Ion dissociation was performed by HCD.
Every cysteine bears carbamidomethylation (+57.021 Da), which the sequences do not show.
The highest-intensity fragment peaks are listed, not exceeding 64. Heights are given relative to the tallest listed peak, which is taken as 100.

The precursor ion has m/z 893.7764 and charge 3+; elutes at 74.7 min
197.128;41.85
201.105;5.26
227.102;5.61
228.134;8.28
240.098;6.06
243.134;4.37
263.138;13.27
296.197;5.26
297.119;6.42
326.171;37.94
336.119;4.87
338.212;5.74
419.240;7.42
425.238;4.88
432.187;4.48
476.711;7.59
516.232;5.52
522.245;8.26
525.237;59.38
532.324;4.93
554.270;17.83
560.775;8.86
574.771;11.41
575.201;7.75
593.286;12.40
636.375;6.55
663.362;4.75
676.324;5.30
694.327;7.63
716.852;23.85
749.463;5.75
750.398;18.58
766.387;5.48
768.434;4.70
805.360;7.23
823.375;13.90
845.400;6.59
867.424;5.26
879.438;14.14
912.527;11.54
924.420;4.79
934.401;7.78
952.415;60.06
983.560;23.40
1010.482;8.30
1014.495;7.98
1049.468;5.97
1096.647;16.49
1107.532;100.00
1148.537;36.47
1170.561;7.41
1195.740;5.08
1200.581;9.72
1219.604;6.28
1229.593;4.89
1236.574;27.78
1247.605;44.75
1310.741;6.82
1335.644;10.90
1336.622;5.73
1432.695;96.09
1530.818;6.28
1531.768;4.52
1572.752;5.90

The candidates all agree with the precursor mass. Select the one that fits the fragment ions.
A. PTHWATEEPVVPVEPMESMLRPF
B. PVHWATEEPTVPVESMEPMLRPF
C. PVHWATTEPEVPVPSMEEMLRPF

A, which is PTHWATEEPVVPVEPMESMLRPF.

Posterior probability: 99%
Explained peaks: y(2)+ at 263.138, y(3)+ at 419.240, y(4)+ at 532.324, y(5)+ at 663.362, y(6)+ at 750.398, y(7)+ at 879.438, y(8)+ at 1010.482, y(9)+ at 1107.532, y(9)++ at 554.270, y(10)+ at 1236.574, y(11)+ at 1335.644, y(12)+ at 1432.695, y(12)++ at 716.852, y(13)+ at 1531.768, y(13)++ at 766.387, b(4)+ at 522.245, b(5)+ at 593.286, b(6)+ at 694.327, b(7)+ at 823.375, b(8)+ at 952.415, b(8)++ at 476.711, b(9)+ at 1049.468, b(9)++ at 525.237, b(10)+ at 1148.537, b(10)++ at 574.771, b(11)+ at 1247.605, b(6)-H2O+ at 676.324, b(7)-H2O+ at 805.360, b(8)-H2O+ at 934.401, b(9)-H2O++ at 516.232, b(11)-H2O+ at 1229.593, b(21)-NH3++ at 1200.581, a(8)+ at 924.420, a(11)+ at 1219.604, internal PV at 197.128, internal EP at 227.102, internal PVV at 296.197, internal EPV at 326.171, internal EPVV at 425.238